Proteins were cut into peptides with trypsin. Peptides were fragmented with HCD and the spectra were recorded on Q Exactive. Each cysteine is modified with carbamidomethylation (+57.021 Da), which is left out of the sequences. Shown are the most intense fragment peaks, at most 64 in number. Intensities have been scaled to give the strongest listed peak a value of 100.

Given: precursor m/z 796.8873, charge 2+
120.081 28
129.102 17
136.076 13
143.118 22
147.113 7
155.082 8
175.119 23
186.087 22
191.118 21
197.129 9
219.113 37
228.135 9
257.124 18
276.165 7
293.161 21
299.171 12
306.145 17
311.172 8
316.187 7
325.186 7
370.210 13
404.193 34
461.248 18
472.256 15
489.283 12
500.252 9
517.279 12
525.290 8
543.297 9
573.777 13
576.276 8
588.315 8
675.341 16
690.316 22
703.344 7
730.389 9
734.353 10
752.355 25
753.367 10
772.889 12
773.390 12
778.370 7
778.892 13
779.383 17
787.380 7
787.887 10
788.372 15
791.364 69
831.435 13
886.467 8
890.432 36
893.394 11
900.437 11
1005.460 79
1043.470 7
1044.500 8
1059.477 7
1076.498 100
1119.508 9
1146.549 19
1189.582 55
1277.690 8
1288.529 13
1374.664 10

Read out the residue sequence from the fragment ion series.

Precursor at m/z 796.8873 and 2+, hence neutral mass 1591.760 Da.

y ladder, read from the C-terminal end, beginning with water plus a proton (19.018):
y1 175.119: +156.101 = R
y2 276.165: +101.046 = T
y4 461.248: +185.083 = tentatively A + N, or G + Q, order unknown
y5 576.276: +115.028 = D
y6 690.316: +114.040 = N
y7 791.364: +101.048 = T
y8 890.432: +99.068 = V
y9 1005.460: +115.028 = D
y10 1076.498: +71.038 = A
y11 1189.582: +113.084 = L/I
y13 1374.664: +185.082 = tentatively A + N, or G + Q, order unknown
What is left from the last y ion to MH+: 218.10 = tentatively A + F, order unknown

Stepping through the b ions from the N-terminus, beginning from a proton (1.007):
b2 219.113: +218.106 = tentatively A + F, order unknown
b4 404.193: +185.080 = tentatively A + N, or G + Q, order unknown
b5 517.279: +113.086 = L/I
b6 588.315: +71.036 = A
b7 703.344: +115.029 = D

Combined: [218.106][185.080]LADVTND[185.083]TR. These steps give only the mass of each gap. Read L as L or I.

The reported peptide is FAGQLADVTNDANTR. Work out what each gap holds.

FA accounts for the 218.106 gap (calc. 218.106).
GQ accounts for the 185.080 gap (calc. 185.080).
AN accounts for the 185.083 gap (calc. 185.080).
Calculated mass 1591.759 Da; observed 1591.760 Da.

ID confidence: confident, 99%
Peak assignments:
* 120.081 = imm F
* 175.119 = y1
* 186.087 = int GQ
* 191.118 = a2
* 219.113 = b2
* 257.124 = int AGQ
* 276.165 = y2
* 299.171 = int GQL
* 370.210 = int AGQL
* 404.193 = b4
* 461.248 = y4
* 489.283 = a5
* 500.252 = b5-NH3
* 517.279 = b5
* 576.276 = y5
* 588.315 = b6
* 690.316 = y6
* 703.344 = b7
* 787.887 = parent-H2O++
* 788.372 = parent-NH3++
* 791.364 = y7
* 890.432 = y8
* 1005.460 = y9
* 1059.477 = y10-NH3
* 1076.498 = y10
* 1189.582 = y11
* 1374.664 = y13